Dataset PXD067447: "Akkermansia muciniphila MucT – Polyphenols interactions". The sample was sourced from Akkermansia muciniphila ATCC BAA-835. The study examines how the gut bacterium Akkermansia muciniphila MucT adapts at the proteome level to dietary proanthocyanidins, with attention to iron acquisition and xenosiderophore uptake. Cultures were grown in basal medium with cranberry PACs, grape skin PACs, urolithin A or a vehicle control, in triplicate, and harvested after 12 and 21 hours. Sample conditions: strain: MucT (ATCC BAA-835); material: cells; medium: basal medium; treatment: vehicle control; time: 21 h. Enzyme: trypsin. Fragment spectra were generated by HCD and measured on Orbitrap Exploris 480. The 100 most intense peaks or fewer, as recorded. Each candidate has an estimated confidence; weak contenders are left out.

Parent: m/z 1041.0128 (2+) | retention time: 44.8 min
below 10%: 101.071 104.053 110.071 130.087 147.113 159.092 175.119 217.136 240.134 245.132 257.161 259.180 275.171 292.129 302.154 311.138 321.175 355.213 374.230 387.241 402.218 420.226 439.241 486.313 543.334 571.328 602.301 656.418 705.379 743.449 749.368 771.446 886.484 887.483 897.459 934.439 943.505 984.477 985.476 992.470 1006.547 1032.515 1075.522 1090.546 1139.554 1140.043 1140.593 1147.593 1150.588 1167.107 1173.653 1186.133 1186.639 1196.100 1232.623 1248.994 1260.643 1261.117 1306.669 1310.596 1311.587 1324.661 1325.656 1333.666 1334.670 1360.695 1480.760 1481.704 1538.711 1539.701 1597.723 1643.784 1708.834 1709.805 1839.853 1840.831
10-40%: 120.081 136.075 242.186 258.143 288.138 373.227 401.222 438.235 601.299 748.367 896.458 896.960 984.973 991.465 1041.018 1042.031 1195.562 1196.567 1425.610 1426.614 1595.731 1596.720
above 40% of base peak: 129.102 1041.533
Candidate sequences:
* IKMLGLDDGFGWFYYQK, 0.99
Modified residues: none
Calculated monoisotopic mass: 2080.0128 Da
Intensity explained: 61%
Bond coverage: 16 of 16
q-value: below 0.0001
Source protein: Tetratricopeptide TPR_2 repeat protein (Amuc_0544, B2UP12)
Species: Akkermansia muciniphila
Observed mass: 2080.011 Da
Stretches of unproven order: none
Fragment annotation:
m/z 101.071: Q immonium
m/z 104.053: M immonium
m/z 120.081: F immonium
m/z 129.102: y1-H2O
m/z 130.087: y1-NH3
m/z 136.075: Y immonium
m/z 147.113: y1
m/z 159.092: W immonium
m/z 217.136: ML-CO internal
m/z 242.186: b2
m/z 245.132: ML internal
m/z 257.161: y2-H2O
m/z 258.143: y2-NH3
m/z 275.171: y2
m/z 292.129: YQ internal
m/z 302.154: MLG internal
m/z 311.138: FY internal
m/z 355.213: b3-H2O
m/z 373.227: b3
m/z 374.230: b3 isotope
m/z 420.226: y3-H2O
m/z 438.235: y3
m/z 439.241: y3 isotope
m/z 486.313: b4
m/z 543.334: b5
m/z 601.299: y4
m/z 602.301: y4 isotope
m/z 656.418: b6
m/z 743.449: a7
m/z 748.367: y5
m/z 749.368: y5 isotope
m/z 771.446: b7
m/z 886.484: b8
m/z 887.483: b8 isotope
m/z 934.439: y6
m/z 943.505: b9
m/z 984.477: y16^2
m/z 984.973: y16^2 isotope
m/z 985.476: y16^2 2nd isotope
m/z 991.465: y7
m/z 992.470: y7 isotope
m/z 1032.515: prec-NH3^2
m/z 1041.018: prec^2
m/z 1090.546: b10
m/z 1147.593: b11
m/z 1195.562: y9
m/z 1196.567: y9 isotope
m/z 1310.596: y10
m/z 1333.666: b12
m/z 1334.670: b12 isotope
m/z 1425.610: y11
m/z 1426.614: y11 isotope
m/z 1480.760: b13
m/z 1538.711: y12
m/z 1595.731: y13
m/z 1643.784: b14
m/z 1708.834: y14
m/z 1839.853: y15